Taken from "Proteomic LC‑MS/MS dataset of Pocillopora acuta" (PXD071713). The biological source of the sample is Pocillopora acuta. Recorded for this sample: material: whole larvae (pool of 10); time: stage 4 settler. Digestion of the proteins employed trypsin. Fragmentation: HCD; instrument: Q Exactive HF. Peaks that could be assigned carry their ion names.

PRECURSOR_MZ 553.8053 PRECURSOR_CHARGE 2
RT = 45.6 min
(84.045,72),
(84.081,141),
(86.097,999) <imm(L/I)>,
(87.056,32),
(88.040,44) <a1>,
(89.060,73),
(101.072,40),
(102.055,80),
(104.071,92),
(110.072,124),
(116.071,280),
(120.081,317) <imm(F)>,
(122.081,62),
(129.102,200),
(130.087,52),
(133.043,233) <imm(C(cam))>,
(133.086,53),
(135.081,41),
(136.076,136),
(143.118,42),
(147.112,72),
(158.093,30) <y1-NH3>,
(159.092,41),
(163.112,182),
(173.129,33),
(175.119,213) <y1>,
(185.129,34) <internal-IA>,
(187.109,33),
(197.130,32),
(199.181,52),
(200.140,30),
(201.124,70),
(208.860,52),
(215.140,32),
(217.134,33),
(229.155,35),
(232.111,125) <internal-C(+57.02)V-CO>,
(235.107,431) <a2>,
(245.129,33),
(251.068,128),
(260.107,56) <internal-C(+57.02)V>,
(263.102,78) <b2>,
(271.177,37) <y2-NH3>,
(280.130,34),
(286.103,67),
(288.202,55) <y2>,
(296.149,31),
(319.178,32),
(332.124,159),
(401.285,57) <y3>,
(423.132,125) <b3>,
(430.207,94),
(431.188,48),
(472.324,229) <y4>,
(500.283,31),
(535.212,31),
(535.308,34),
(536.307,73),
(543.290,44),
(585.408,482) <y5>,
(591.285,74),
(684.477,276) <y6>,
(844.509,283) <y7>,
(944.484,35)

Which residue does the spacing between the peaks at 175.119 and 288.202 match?
It works out to 113.083, which fits leucine or isoleucine (L/I) (residue mass 113.084).

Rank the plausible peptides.
DFC(+57.02)VIAILR [very strong, 99%]

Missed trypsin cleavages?
None were missed.

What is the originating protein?
START domain-containing protein (pdam_00021868, A0A3M6UZP9, Pocillopora damicornis), residues 414 to 422 (other genes whose proteins hold it: 1).